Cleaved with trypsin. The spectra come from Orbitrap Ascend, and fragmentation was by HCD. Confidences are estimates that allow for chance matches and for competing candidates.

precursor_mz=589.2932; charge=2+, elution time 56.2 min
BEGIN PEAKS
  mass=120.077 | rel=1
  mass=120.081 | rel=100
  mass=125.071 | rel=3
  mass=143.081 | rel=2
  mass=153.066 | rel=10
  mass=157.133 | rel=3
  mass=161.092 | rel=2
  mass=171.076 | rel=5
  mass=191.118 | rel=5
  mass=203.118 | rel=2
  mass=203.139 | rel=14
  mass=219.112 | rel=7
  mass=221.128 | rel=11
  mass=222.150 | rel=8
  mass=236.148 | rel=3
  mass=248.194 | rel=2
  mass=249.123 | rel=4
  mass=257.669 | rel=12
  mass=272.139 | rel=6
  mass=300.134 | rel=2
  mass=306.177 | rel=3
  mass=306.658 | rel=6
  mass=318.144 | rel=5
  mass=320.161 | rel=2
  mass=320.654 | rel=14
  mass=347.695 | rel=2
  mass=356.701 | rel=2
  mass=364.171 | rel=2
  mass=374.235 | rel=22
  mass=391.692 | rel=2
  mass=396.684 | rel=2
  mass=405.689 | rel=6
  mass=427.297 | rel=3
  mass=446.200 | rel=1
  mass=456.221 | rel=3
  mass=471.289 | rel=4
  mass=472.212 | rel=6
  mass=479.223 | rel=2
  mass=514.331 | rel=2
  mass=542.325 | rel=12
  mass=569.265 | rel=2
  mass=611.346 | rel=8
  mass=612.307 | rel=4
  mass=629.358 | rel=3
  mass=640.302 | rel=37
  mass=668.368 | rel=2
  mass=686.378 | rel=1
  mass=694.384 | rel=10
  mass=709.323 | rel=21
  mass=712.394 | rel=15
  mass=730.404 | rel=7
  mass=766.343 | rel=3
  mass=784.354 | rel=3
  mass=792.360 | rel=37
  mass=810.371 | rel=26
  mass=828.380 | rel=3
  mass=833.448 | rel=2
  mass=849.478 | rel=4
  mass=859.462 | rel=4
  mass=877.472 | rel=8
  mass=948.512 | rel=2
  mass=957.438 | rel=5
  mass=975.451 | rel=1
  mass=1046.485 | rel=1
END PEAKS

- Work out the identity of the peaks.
  120.081 → imm. F
191.118 → internal FA-CO
203.139 → y2
219.112 → internal FA
221.128 → internal TF-CO
249.123 → internal TF
320.161 → internal TFA
471.289 → b2-H3PO4
472.212 → b1
542.325 → b3-H3PO4
569.265 → b2
612.307 → a3
629.358 → b4-H3PO4
640.302 → b3
709.323 → b4-H2O
730.404 → b5-H3PO4
810.371 → b5-H2O
828.380 → b5
877.472 → b6-H3PO4
948.512 → b7-H3PO4
957.438 → b6-H2O
975.451 → b6
1046.485 → b7

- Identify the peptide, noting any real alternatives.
  1. (tmtpro)-S(ph)PASTFAL (prob. 99%)